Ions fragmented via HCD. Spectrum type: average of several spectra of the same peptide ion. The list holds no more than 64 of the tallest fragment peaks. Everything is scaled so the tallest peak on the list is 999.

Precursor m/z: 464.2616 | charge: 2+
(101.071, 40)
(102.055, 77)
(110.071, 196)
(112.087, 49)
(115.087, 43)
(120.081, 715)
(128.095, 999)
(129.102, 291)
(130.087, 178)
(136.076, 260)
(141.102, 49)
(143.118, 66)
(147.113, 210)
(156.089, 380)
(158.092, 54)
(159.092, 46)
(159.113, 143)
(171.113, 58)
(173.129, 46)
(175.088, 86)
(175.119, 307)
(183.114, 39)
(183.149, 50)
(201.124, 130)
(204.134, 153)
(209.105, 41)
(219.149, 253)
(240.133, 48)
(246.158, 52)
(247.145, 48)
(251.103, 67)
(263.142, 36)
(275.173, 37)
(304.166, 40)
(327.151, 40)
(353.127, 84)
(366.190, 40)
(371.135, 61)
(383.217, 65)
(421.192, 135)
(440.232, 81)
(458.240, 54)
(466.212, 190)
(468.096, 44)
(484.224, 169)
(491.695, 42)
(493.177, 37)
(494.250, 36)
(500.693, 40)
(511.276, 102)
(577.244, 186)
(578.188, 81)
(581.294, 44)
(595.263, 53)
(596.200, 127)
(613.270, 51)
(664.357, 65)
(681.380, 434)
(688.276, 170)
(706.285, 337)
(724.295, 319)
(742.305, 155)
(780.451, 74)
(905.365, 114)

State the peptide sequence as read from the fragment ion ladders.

A precursor at m/z 464.2616 with charge 2+ means a neutral mass of 926.509 Da.

y series read C-terminus first; origin at water plus a proton (19.018):
y1 175.119: +156.101 = R
y2 246.158: +71.039 = A
y3 383.217: +137.059 = H
y4 511.276: +128.059 = Q
y6 681.380: +170.104 = a gap that fits A + V, or G + L/I (order open)
y7 780.451: +99.071 = V
Whole peptide (MH+) minus the last y ion: 147.06 = F

b series, reading in from the N-terminus, initial value a proton (1.007):
b2 247.145: +246.138 = a gap that fits F + V (order open)
b3 304.166: +57.021 = G

The complement of y 511.276 lies 113.08 from b 304.166: L/I

Record: peptide FVGLQHAR, matched; mass 926.509 Da, calculated. Caveat: nothing in these steps tells L from I.

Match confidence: almost certain
Labelled peaks:
- immonium F, 120.081
- y6+, 681.380
- y1+, 175.119
- a2+, 219.149
- immonium H, 110.071
- y4+, 511.276
- y7+, 780.451
- b6-H2O+, 664.357
- y3+, 383.217
- y1-NH3+, 158.092
- y2+, 246.158
- immonium R-NH3, 112.087
- b2+, 247.145
- immonium Q, 101.071
- b3+, 304.166
- y3-NH3+, 366.190
- y4-NH3+, 494.250